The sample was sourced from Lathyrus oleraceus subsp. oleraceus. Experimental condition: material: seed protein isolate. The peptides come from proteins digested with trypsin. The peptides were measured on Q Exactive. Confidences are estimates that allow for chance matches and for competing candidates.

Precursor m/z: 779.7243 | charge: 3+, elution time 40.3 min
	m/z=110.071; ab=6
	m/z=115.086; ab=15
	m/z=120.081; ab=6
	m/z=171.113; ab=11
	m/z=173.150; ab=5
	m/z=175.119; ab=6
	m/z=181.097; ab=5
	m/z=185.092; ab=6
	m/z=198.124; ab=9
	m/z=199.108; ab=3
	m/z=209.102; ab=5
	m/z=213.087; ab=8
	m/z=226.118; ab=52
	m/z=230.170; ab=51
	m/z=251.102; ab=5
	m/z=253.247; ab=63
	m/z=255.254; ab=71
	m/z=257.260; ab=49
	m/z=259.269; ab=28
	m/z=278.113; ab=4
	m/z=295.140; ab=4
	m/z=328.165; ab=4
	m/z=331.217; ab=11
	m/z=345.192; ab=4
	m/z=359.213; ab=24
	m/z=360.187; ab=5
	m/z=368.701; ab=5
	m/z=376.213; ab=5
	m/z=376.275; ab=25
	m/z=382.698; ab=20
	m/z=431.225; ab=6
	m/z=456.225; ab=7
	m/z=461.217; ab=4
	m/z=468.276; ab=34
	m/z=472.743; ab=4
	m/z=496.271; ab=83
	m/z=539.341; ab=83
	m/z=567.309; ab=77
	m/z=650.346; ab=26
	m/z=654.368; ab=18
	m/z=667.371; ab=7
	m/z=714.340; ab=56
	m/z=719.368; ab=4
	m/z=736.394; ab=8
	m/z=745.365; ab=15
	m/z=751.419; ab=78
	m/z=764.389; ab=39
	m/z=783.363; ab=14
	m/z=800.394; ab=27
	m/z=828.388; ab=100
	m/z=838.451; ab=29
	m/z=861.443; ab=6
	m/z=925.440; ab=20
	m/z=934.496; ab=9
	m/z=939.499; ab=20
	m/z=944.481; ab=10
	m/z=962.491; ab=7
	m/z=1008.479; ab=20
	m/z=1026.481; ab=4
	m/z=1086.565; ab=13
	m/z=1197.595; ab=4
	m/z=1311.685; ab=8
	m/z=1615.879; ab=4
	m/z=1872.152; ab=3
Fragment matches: [(376.275, "y1"), (539.341, "y2"), (654.368, "y3"), (751.419, "y4"), (376.213, "y4(2+)"), (838.451, "y5"), (939.499, "y6"), (1086.565, "y7"), (1311.685, "y9"), (359.213, "b1"), (496.271, "b2"), (567.309, "b3"), (714.340, "b4"), (828.388, "b5"), (925.440, "b6"), (1026.481, "b7"), (1197.595, "y8-NH3"), (650.346, "b4-CH4SO"), (764.389, "b5-CH4SO"), (861.443, "b6-CH4SO"), (962.491, "b7-CH4SO"), (1008.479, "b7-H2O"), (331.217, "a1"), (468.276, "a2"), (800.394, "a5"), (171.113, "internal-PT-CO"), (181.097, "internal-PT-H2O"), (185.092, "internal-SP"), (198.124, "internal-PQ-CO"), (199.108, "internal-PT"), (209.102, "internal-HA"), (213.087, "internal-PD"), (226.118, "internal-PQ"), (110.071, "immonium H"), (120.081, "immonium F"), (230.170, "whole tag")]
Hits:
- [TMT6plex]-EHAM[Oxidation]NPTPQFTSPDYK[TMT6plex]	firm, 99%
Modified residues: a TMT 6/10/11-plex tag on the N-terminus, oxidation on M4 and a TMT 6/10/11-plex tag on K16
Theoretical neutral mass: 2336.1513 Da
Precursor error: -0.1 ppm
Cleavages seen: 14 of 15
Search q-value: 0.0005
From protein: NADPH-dependent aldehyde reductase 1 (KIW84_030484, A0A9D4XPH4)
Order not fixed by the main ion series: P8-Q9